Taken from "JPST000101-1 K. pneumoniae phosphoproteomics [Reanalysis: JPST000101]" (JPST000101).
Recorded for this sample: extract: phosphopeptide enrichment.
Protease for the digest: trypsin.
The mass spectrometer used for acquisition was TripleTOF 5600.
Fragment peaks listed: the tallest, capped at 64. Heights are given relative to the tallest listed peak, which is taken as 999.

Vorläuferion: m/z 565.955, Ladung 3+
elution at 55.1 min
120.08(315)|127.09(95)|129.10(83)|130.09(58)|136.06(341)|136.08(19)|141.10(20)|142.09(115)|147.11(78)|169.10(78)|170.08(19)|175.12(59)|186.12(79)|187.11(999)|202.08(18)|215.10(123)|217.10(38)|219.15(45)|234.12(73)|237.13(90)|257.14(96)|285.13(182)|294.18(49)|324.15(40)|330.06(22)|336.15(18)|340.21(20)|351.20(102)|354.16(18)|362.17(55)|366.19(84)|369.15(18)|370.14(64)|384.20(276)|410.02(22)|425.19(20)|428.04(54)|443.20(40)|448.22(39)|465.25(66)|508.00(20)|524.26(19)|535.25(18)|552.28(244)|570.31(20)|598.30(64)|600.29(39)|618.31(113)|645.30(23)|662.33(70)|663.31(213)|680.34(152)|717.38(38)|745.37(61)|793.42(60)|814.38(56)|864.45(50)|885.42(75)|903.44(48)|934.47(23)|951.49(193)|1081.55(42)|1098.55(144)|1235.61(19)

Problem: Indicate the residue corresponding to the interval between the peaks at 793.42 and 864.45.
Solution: The spacing of 71.03 matches alanine (A), whose residue mass is 71.04.

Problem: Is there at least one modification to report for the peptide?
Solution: No, there is none to report.

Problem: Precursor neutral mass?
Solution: 1694.843 Da; that is (m/z − 1.00728) times 3.

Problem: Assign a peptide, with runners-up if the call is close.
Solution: DVFVHFSAIQSNGFK [0.99]

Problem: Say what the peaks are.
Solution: 147.11 [y1], 294.18 [y2], 351.20 [y3], 465.25 [y4], 552.28 [y5], 680.34 [y6], 793.42 [y7], 864.45 [y8], 951.49 [y9], 1098.55 [y10], 1235.61 [y11], 618.31 [y11(2+)], 215.10 [b2], 362.17 [b3], 598.30 [b5], 745.37 [b6], 903.44 [b8], 129.10 [y1-H2O], 130.09 [y1-NH3], 448.22 [y4-NH3], 535.25 [y5-NH3], 662.33 [y6-H2O], 663.31 [y6-NH3], 934.47 [y9-NH3], 814.38 [b7-H2O], 885.42 [b8-H2O], 187.11 [a2], 570.31 [a5], 202.08 [SN internal], 237.13 [VH internal], 257.14 [HF-CO internal], 285.13 [HF internal], 384.20 [FVH internal], 443.20 [HFSA internal], 120.08 [imm. F]

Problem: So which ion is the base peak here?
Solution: The peak at m/z 187.11 is a2: the first 2 residues (DV), charge 1+, minus CO.

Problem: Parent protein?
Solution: Cold shock-like protein CspE (cspE, A0A1V7DE82), residues 38 to 52.